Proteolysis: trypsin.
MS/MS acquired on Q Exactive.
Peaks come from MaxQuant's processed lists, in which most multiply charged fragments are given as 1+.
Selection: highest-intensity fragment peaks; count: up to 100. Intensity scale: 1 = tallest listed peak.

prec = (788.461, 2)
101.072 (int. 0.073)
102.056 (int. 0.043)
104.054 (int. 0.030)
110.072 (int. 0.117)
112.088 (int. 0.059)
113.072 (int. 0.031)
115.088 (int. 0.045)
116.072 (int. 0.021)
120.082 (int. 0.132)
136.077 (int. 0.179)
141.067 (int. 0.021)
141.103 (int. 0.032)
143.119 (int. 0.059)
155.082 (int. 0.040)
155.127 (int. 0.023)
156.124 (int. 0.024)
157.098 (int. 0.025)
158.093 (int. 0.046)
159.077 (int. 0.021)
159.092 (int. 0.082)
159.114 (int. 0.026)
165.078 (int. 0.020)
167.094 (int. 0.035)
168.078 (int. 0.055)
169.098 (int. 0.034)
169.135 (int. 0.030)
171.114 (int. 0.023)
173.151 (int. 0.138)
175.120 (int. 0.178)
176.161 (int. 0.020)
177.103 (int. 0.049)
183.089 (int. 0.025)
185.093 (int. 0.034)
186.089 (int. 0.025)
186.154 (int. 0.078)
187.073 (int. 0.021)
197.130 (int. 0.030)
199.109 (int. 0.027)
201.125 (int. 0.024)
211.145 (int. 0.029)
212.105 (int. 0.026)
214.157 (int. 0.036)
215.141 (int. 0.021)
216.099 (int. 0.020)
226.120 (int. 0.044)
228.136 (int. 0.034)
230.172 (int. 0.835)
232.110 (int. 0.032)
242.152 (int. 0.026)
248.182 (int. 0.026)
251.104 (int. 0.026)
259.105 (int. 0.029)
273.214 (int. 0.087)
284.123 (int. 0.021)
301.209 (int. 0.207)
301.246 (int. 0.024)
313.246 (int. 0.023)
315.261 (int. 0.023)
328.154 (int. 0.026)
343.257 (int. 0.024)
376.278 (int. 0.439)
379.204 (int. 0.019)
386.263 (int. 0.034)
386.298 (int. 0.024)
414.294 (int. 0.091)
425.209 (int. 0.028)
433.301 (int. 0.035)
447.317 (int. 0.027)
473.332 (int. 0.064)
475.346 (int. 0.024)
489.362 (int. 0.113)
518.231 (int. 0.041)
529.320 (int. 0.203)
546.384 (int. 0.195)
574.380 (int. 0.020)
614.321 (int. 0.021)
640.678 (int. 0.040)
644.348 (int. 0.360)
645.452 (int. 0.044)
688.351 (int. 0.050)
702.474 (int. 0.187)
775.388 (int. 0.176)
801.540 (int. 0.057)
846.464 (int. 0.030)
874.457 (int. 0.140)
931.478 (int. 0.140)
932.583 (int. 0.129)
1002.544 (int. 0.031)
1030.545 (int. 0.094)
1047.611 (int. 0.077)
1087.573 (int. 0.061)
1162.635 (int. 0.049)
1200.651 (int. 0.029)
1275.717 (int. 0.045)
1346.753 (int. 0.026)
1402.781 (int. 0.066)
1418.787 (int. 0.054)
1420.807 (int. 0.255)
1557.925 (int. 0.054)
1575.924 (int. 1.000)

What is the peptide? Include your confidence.
[+229.1629]-ALDDMVGVGLK[+229.1629]
Confidence: 99%

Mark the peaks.
- precursor, 1575.924
- intact tag, 230.172
- y1, 376.278
- b4, 644.348
- b1, 301.209
- b3, 529.320
- y3, 546.384
- y5, 702.474
- b5, 775.388
- b7, 931.478
- b6, 874.457
- y7, 932.583
- y2, 489.362
- b8, 1030.545
- b2, 414.294
- a1, 273.214
- y8, 1047.611
- b9, 1087.573
- y6, 801.540
- y9, 1162.635
- y10, 1275.717
- y4, 645.452
- a6, 846.464
- M immonium, 104.054
- b10, 1200.651
- a2, 386.298

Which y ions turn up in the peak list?
y1, y2, y3, y4, y5, y6, y7, y8, y9 and y10.

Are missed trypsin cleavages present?
No, none.